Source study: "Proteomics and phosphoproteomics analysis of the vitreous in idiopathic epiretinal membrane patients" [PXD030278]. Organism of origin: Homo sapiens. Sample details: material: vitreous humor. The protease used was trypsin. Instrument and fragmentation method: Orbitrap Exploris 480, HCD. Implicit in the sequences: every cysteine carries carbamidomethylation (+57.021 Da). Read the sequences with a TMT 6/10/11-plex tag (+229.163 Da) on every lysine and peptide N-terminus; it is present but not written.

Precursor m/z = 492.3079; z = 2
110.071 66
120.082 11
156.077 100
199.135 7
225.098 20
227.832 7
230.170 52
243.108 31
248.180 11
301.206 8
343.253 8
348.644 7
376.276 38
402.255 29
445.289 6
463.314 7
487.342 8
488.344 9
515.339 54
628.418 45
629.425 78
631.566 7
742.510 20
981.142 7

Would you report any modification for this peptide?
Modifications to report: none.

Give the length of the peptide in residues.
7 residues long.

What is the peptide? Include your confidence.
ATILISH
Confidence: secure, 99%
Lower-ranked matches: none

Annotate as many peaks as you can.
156.077 = y1, 243.108 = y2, 301.206 = b1, 402.255 = b2, 515.339 = b3, 628.418 = b4, 225.098 = y2-H2O, 487.342 = a3, 110.071 = imm H, 230.170 = intact tag